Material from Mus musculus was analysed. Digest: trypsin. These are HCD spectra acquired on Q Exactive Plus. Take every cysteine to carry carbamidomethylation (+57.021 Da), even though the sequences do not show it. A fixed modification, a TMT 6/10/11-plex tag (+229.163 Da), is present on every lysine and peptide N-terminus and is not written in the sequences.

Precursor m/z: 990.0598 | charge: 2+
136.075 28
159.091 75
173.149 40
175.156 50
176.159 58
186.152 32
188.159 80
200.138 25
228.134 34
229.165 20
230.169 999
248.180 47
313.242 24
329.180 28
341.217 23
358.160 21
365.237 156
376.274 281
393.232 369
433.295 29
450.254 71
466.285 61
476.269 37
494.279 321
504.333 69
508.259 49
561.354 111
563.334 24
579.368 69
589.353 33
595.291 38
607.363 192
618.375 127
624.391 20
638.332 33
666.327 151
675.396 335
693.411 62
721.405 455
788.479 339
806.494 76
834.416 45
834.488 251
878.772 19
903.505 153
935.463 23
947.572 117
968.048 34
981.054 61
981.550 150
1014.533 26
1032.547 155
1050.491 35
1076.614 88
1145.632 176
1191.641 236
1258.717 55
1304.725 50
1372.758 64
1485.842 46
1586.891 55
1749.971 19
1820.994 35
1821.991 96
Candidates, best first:
1) YTLNILEDIGGGQK | secure, 99%
Modified residues: only the fixed ones
Elemental formula: C83[13C]8H149N19[15N]2O27
Calculated mass: 1978.1141 Da
Intensity explained: 84%
Bond coverage: 13 of 13
Measured neutral mass: 1978.105 Da
Order taken from the database: none
Fragment matches:
ion	m/z
whole tag	230.17
b4	721.41
b1	393.23
y6	788.48
y5	675.40
b2	494.28
y1	376.27
b5	834.49
b8	1191.64
b3	607.36
y9	1145.63
a1	365.24
y8	1032.55
y7	903.51
precursor-NH3^2	981.55
y4	618.38
b6	947.57
y3	561.35
b7	1076.61
a5	806.49
a3	579.37
y2	504.33
y11	1372.76
a4	693.41
precursor-H2O^2	981.05
a2	466.29
y13	1586.89
y10	1258.72
b9	1304.73
y8-NH3^2	508.26
y12	1485.84
b2-H2O	476.27
int LN	228.13
b3-H2O	589.35
int TLN	329.18
immonium Y	136.08
y8-H2O	1014.53
int LN-CO	200.14
int LNI	341.22
int LED	358.16